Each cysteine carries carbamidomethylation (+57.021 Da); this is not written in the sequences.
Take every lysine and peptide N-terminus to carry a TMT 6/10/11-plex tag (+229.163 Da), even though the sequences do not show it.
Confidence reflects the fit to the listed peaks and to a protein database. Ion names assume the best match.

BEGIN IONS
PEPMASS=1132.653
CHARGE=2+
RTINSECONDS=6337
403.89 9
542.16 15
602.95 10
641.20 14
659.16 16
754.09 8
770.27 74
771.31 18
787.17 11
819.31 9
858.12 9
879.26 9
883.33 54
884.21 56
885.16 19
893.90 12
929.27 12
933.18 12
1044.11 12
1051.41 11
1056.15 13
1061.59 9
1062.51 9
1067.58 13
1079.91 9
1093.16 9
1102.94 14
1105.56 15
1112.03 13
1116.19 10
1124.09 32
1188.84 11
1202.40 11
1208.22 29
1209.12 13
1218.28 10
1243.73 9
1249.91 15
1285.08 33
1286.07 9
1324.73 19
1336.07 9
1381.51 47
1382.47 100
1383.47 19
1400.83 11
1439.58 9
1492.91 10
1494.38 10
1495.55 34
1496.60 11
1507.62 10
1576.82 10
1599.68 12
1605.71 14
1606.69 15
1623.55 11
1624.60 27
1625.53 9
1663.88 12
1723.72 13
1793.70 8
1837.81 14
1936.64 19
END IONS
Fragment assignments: b3+ (542.16), b4+ (641.20), y5+ (659.16), b5+ (770.27), b5+ iso1 (771.31), b6+ (883.33), a8+ (1051.41), b8-H2O+ (1061.59), b8-NH3+ (1062.51), y12+ (1381.51), b13+ (1605.71), y14-NH3+ (1606.69), y14+ (1623.55)
First choice: VVNVELPVEANLVWQLGR (0.90)
Elemental formula: C101[13C]4H171N26[15N]O28 | Monoisotopic mass: 2263.2891 Da | Bond coverage: 5 of 17 | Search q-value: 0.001 | Source protein: Heat shock protein 105 kDa (Hsph1, Q61699) | Location: 592-609 | Precursor neutral mass: 2263.291 Da | Order taken from the database: V1-N3, P7-V13, W14-R18

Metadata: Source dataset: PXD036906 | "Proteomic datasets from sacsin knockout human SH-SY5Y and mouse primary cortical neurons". Source species: Mus musculus. Enzyme used for proteolysis: trypsin. The spectra were recorded with CID fragmentation. Fragment masses are of low resolution, good to about 0.5 m/z.